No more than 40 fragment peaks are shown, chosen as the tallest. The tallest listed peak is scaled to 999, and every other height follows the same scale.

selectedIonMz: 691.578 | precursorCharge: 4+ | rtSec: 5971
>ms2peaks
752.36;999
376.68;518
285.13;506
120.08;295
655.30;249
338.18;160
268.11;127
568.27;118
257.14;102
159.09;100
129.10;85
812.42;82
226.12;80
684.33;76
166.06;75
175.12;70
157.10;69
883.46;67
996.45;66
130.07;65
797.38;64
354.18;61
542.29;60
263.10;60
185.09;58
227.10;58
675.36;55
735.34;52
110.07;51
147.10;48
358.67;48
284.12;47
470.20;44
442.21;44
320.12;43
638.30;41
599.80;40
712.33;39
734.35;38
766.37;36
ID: FHPQQQTEKPEGWFDGVPSTEYR
ID confidence: 0.90
Formula: C125H175N33O39; Monoisotopic mass: 2762.2725 Da; Matched intensity: 83%; Cleavages seen: 10 of 22; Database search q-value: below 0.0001; From protein: Uncharacterized protein (CHLRE_06g278194v5, A8J907); Protein positions: 227-249; Organism: Chlamydomonas reinhardtii; Precursor neutral mass: 2762.283 Da; Order taken from the database: F1-H2, P3-Q5, T7-E8, K9-W13, F14-V17, T20-E21
Peak identities: [(752.36, "y6+"), (376.68, "y6++"), (285.13, "b2+"), (120.08, "immonium F"), (655.30, "y5+"), (338.18, "y2+"), (568.27, "y4+"), (257.14, "a2+"), (159.09, "immonium W"), (129.10, "int(GV-CO)"), (226.12, "int(PQ)"), (175.12, "y1+"), (157.10, "int(GV)"), (996.45, "b8+"), (797.38, "b13++"), (354.18, "int(PQQ)"), (263.10, "int(FD)"), (185.09, "int(PS)"), (227.10, "int(PE)"), (110.07, "immonium H"), (284.12, "int(PEG)"), (470.20, "int(PEGW)"), (320.12, "int(FDG)"), (638.30, "b5+"), (712.33, "int(PQQQTE)"), (734.35, "y6-H2O+"), (766.37, "b6+")]

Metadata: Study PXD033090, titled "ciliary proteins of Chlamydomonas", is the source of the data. Organism of origin: Chlamydomonas reinhardtii. The sample: strain: 21gr (CC-1690, mt+); genotype: wild type; material: cilia. The peptides result from digestion with trypsin. Mass spectrometer: Q Exactive HF. Fragmentation method: HCD.